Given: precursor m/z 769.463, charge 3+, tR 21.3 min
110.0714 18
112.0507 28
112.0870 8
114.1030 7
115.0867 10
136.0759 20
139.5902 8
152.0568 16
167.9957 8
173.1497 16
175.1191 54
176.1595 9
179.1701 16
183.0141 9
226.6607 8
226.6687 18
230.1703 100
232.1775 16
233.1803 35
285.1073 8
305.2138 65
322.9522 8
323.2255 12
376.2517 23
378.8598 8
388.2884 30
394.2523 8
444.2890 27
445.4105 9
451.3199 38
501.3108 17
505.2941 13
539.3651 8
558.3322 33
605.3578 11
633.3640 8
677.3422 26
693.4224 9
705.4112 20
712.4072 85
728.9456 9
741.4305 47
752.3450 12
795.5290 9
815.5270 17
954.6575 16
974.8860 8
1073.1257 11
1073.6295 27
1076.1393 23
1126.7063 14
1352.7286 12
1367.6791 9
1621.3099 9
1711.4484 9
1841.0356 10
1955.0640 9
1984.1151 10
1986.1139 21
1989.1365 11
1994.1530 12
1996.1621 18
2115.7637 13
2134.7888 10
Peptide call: (tmtpro)-AEGDAK(tmtpro)GDK(tmtpro)AK(tmtpro)
Estimated confidence: probable, 90%
Intensity explained: 18% | Cleavages seen: 6 of 10 | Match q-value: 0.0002 | Protein match: Non-histone chromosomal protein HMG-17 (HMGN2, P05204) | Protein's organism: Homo sapiens | Neutral mass: 2305.367 Da
Annotation:
110.0714 18 ?
112.0507 28 ?
112.0870 8 ?
114.1030 7 ?
115.0867 10 ?
136.0759 20 ?
139.5902 8 ?
152.0568 16 ?
167.9957 8 ?
173.1497 16 ?
175.1191 54 ?
176.1595 9 ?
179.1701 16 ?
183.0141 9 ?
226.6607 8 ?
226.6687 18 ?
230.1703 100 ?
232.1775 16 ?
233.1803 35 ?
285.1073 8 ?
305.2138 65 tag ion
322.9522 8 ?
323.2255 12 ?
376.2517 23 b1
378.8598 8 ?
388.2884 30 ?
394.2523 8 ?
444.2890 27 ?
445.4105 9 ?
451.3199 38 y1
501.3108 17 ?
505.2941 13 b2
539.3651 8 ?
558.3322 33 ?
605.3578 11 ?
633.3640 8 ?
677.3422 26 b4
693.4224 9 ?
705.4112 20 ?
712.4072 85 ?
728.9456 9 ?
741.4305 47 ?
752.3450 12 ?
795.5290 9 ?
815.5270 17 y7^2
954.6575 16 y3
974.8860 8 ?
1073.1257 11 ?
1073.6295 27 ?
1076.1393 23 ?
1126.7063 14 y5
1352.7286 12 b8
1367.6791 9 ?
1621.3099 9 ?
1711.4484 9 ?
1841.0356 10 ?
1955.0640 9 ?
1984.1151 10 ?
1986.1139 21 ?
1989.1365 11 ?
1994.1530 12 ?
1996.1621 18 ?
2115.7637 13 ?
2134.7888 10 ?

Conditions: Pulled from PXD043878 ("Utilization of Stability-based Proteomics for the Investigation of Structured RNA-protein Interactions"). The sample was obtained from Homo sapiens. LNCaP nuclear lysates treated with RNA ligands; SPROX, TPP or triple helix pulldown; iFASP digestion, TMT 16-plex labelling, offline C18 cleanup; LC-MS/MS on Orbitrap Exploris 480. Sample conditions: strain: LNCaP; material: nuclear lysate. Enzyme: trypsin. Data were collected with HCD fragmentation on Orbitrap Exploris 480.